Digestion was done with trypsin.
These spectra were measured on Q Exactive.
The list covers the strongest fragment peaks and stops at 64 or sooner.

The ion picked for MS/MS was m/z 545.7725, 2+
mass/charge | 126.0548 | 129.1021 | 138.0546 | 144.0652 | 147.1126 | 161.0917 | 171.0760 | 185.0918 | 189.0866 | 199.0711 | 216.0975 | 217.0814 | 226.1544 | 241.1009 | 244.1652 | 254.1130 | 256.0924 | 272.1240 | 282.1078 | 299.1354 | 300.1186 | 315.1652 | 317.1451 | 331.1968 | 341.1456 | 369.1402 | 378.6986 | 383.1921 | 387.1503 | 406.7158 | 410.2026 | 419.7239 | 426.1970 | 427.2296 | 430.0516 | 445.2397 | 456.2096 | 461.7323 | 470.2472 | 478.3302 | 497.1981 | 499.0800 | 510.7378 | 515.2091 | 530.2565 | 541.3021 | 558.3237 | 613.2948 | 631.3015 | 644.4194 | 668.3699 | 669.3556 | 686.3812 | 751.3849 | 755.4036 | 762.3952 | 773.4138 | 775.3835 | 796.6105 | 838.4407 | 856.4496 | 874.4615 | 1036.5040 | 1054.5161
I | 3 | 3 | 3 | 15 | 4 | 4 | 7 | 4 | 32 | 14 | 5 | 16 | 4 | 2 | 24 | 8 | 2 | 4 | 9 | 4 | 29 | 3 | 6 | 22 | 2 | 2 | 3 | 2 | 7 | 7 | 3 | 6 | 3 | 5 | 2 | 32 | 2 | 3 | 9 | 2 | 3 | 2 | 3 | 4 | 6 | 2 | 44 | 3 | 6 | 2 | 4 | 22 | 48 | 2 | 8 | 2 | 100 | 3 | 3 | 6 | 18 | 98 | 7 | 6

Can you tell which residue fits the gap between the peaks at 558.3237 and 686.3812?
The distance between the peaks is 128.0575, which fits the residue mass of glutamine (Q), 128.0586.

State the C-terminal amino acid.
K (lysine).

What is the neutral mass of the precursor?
1089.530 Da, the result of (m/z minus 1.00728) times 2.

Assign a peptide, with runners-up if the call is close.
DTTSQINSPK
Est. probability: 99%

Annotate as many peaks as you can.
y1-H2O = 129.1021; y1 = 147.1126; int. SP = 185.0918; a2 = 189.0866; b2-H2O = 199.0711; int. SQ = 216.0975; b2 = 217.0814; y2-H2O = 226.1544; y2 = 244.1652; int. NSP = 299.1354; b3-H2O = 300.1186; int. INS = 315.1652; int. TSQ = 317.1451; y3 = 331.1968; y7-NH3++ = 378.6986; b4-H2O = 387.1503; y4-H2O = 427.2296; y4 = 445.2397; b5-H2O = 515.2091; y5-NH3 = 541.3021; y5 = 558.3237; y6-H2O = 668.3699; y6-NH3 = 669.3556; y6 = 686.3812; y7-H2O = 755.4036; y7 = 773.4138; y8-H2O = 856.4496; y8 = 874.4615

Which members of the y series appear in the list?
y1, y2, y3, y4, y5, y6, y7 and y8.

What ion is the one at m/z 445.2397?
The ion at m/z 445.2397 is y4, corresponding to the last 4 residues (NSPK), charge 1+.

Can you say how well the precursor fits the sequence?
Expected m/z 545.7724; deviation +0.2 ppm.